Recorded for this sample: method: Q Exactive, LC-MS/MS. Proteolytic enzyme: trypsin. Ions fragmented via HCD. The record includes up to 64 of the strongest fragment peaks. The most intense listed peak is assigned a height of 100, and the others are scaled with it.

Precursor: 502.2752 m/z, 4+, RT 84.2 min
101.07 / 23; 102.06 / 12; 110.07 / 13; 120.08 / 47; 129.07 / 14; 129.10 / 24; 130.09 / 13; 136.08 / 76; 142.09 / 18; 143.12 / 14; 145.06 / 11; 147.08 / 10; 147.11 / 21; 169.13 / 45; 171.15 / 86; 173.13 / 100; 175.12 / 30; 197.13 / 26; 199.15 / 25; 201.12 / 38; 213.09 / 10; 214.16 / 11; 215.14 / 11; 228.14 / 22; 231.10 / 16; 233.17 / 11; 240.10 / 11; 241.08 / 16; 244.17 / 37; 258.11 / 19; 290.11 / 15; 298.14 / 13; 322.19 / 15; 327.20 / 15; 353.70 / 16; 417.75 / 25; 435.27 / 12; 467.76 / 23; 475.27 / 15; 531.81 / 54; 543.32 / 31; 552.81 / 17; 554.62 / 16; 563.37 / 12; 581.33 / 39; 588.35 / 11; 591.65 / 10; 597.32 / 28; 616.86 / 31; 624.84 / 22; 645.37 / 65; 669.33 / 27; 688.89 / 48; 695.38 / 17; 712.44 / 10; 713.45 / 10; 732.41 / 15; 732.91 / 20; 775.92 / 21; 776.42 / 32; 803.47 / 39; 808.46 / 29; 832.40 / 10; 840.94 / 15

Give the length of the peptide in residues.
Number of residues: 18.

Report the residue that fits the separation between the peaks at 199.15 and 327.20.
Taking the difference yields 128.05, in agreement with glutamine (Q), residue mass 128.06.

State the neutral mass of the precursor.
The value is 2005.072 Da, the product of (m/z − 1.00728) and 4.

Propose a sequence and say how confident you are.
VVQESSSGGLLDRDLFRK
Conf.: confident, 99%

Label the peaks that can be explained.
171.15,a2
645.37,y11 2+
531.81,y8 2+
688.89,y12 2+
120.08,imm. F
776.42,y14 2+ M+1
616.86,y10 2+
199.15,b2
417.75,y6 2+
129.10,y1-H2O
101.07,imm. Q
228.14,internal-GGL
775.92,y14 2+
147.11,y1
732.91,y13 2+ M+1
475.27,y7 2+
327.20,b3
732.41,y13 2+
130.09,y1-NH3
102.06,imm. E
563.37,y4
588.35,y9 2+